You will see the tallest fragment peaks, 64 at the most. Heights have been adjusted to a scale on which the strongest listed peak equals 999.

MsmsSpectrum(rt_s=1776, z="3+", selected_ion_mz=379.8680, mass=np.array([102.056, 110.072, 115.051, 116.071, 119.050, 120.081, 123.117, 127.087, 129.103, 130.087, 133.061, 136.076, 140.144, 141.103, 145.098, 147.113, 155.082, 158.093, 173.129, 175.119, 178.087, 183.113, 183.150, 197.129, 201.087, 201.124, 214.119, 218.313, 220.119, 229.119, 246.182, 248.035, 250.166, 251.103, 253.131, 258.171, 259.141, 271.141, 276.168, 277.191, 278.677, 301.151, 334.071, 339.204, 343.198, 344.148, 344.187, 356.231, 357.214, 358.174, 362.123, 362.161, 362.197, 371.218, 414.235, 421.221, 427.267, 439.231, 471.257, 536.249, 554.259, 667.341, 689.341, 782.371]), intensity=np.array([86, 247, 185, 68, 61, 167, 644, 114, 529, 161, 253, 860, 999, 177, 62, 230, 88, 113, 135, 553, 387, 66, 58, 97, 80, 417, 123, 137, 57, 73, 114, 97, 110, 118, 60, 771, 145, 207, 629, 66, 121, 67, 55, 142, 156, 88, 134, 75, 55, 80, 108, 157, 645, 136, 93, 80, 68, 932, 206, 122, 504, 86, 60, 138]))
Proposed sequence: LK[GG]DLDYTR
Est. probability: 0.99
Other possibilities: none
PTMs: a diglycine remnant of ubiquitin on K2; Molecular formula: C49H80N14O17; Precursor error: -0.4 ppm; Intensity explained: 34%; Protein match: Guanine nucleotide exchange protein SMCR8 (SMCR8, Q8TEV9); Protein's organism: Homo sapiens; Measured neutral mass: 1136.582 Da
What each peak is:
136.08 → imm Y
158.09 → y(1)-NH3
175.12 → y(1)
220.12 → y(3) 2+
259.14 → y(2)-NH3
276.17 → y(2)
339.20 → b(2)-NH3
344.15 → internal DLD
356.23 → b(2)
421.22 → y(3)-H2O
439.23 → y(3)
471.26 → b(3)
536.25 → y(4)-H2O
554.26 → y(4)
667.34 → y(5)
782.37 → y(6)

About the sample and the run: Source organism: Homo sapiens. Sample details: strain: U2OS; material: cells; treatment: MG132 (proteasome inhibitor); dose: 10 µM; time: 4 h; medium: DMEM with 10% fetal bovine serum; extract: diGly (K-ε-GG) antibody enrichment; fraction: pool P2. enzyme=trypsin. Instrument: Q Exactive (fragmentation by HCD).